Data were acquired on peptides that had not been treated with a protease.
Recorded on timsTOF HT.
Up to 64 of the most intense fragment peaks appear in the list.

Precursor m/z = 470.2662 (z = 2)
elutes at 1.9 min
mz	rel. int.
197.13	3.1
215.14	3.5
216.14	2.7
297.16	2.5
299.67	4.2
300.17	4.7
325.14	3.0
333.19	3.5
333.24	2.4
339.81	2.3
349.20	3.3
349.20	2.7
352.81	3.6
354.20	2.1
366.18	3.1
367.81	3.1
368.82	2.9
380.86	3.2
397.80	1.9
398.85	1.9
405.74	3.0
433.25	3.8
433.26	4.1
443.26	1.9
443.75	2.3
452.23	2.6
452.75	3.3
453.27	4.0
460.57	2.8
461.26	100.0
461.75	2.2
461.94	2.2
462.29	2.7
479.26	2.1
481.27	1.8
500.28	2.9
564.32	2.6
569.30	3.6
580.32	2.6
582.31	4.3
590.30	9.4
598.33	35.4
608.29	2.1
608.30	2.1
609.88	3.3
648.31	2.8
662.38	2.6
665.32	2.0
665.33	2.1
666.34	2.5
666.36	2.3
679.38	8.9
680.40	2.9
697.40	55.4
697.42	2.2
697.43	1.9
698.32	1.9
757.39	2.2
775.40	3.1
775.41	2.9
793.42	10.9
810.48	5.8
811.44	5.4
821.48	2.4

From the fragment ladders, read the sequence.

The precursor at m/z 470.2662, charge 2+, has a neutral mass of 938.518 Da.

Beginning at water plus a proton (19.018), read the y ions from the C-terminus:
y ion 598.33: +579.31 = a gap, left open
y ion 697.40: +99.07 = V
y ion 810.48: +113.08 = L/I
From: last y ion; to: whole peptide (MH+); difference: 129.05 = E

b ladder (N-terminus first), start = proton (1.007):
b ion 479.26: +478.25 = a gap, left open
b ion 608.30: +129.04 = E
b ion 665.33: +57.03 = G
b ion 793.42: +128.09 = K
Gap from the last b ion to MH+ - H2O: 128.09 = K

Across the two ladders, b 479.26 to the complement of y 598.33: 137.06 = H

The peptide assignment is EIVHEGKK, for which the calculated mass is 938.519 Da. The ladders do not distinguish L from I.

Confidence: 99%
Annotation: 215.14 is a2, 299.67 is y5^2, 349.20 is y6^2, 366.18 is internal-VHE, 405.74 is y7^2, 443.26 is y4-H2O, 452.23 is internal-HEGK, 461.26 is parent-H2O^2, 461.75 is parent-NH3^2, 479.26 is b4, 580.32 is y5-H2O, 590.30 is b5-H2O, 598.33 is y5, 608.30 is b5, 665.33 is b6, 679.38 is y6-H2O, 697.40 is y6, 775.41 is b7-H2O, 793.42 is b7, 810.48 is y7